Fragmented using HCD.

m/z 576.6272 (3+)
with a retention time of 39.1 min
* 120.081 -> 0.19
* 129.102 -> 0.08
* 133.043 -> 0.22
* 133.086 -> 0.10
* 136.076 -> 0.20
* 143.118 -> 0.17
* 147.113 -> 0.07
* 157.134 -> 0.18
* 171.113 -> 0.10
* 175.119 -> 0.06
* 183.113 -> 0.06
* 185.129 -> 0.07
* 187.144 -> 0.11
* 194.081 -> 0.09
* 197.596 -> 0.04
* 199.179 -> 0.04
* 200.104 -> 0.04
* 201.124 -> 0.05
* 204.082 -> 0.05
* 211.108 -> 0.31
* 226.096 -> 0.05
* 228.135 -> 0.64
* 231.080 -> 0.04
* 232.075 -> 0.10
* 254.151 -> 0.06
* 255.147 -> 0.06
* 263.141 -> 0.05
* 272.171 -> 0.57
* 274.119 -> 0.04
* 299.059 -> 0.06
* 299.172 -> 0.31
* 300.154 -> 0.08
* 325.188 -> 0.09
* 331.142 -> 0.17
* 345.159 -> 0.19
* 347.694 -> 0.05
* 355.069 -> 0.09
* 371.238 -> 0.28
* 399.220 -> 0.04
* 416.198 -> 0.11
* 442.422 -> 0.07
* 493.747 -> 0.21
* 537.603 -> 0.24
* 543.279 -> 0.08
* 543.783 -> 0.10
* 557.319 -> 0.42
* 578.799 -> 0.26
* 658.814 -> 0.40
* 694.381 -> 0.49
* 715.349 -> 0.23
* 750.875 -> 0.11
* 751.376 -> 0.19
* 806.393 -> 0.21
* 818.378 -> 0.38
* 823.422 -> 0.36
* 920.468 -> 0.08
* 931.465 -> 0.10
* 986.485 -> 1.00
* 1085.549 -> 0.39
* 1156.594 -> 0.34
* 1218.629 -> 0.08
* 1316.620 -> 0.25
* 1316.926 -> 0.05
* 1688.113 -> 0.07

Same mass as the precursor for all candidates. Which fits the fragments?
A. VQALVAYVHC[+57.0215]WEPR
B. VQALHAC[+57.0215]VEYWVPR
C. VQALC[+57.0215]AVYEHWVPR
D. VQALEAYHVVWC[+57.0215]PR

C fits best. The matched b and y ions number 8 for A, 10 for B, 19 for C and 8 for D.

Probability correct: 99%
What each peak is: {"986.49": "y7", "228.14": "b2", "272.17": "y2", "694.38": "y5", "557.32": "y4", "658.81": "y10++", "1085.55": "y8", "823.42": "y6", "1156.59": "y9", "211.11": "b2-NH3", "299.17": "b3", "371.24": "y3", "578.80": "y9++", "1316.62": "y10", "715.35": "y11++", "133.04": "imm(C(cam))", "493.75": "y7++", "806.39": "y6-NH3", "136.08": "imm(Y)", "345.16": "int. ALC[+57.0215]", "751.38": "y12++ M+1", "157.13": "int. AL-CO", "143.12": "int. AV-CO", "331.14": "int. C[+57.0215]AV", "416.20": "int. ALC[+57.0215]A", "750.88": "y12++", "232.08": "int. C[+57.0215]A", "171.11": "int. AV", "543.78": "y8++ M+1", "543.28": "y8++", "185.13": "int. AL", "175.12": "y1", "255.15": "y2-NH3", "263.14": "int. VY", "204.08": "int. C[+57.0215]A-CO", "347.69": "y5++", "200.10": "int. QA"}